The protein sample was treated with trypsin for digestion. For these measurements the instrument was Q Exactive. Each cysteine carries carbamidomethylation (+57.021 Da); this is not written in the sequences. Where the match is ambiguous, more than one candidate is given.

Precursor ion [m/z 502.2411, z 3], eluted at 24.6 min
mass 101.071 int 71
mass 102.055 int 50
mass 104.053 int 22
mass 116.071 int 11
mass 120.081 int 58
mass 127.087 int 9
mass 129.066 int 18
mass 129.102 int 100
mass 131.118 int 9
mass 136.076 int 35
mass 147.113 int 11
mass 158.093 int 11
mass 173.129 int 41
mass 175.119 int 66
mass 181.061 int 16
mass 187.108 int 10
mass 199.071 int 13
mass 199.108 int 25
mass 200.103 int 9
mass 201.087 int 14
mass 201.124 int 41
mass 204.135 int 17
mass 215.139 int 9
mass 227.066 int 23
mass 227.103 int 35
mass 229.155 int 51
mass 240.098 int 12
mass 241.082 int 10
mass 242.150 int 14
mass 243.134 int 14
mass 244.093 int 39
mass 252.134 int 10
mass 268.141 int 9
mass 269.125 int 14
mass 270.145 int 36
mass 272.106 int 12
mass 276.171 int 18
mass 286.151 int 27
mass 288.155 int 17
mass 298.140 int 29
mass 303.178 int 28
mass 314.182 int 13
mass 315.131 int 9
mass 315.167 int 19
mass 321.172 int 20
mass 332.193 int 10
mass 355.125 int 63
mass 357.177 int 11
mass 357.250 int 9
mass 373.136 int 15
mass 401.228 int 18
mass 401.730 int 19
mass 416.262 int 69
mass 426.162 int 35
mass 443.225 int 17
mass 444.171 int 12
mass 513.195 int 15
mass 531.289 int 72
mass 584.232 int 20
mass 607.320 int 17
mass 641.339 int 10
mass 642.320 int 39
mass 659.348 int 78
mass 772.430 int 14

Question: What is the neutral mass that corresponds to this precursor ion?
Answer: Subtract 1.00728 from the m/z and multiply the result by 3: 1503.701 Da.

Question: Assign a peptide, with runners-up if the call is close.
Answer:
1. EDQAMSAIQDLQR, 99%

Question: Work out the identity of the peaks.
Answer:
  175.119 y1
  303.178 y2
  416.262 y3
  531.289 y4
  659.348 y5
  772.430 y6
  373.136 b3
  444.171 b4
  158.093 y1-NH3
  286.151 y2-NH3
  641.339 y5-H2O
  642.320 y5-NH3
  321.172 y5-H2O(2+)
  227.066 b2-H2O
  355.125 b3-H2O
  426.162 b4-H2O
  102.055 a1
  315.131 internal DQA
  357.177 internal IQD
  101.071 immonium Q
  104.053 immonium M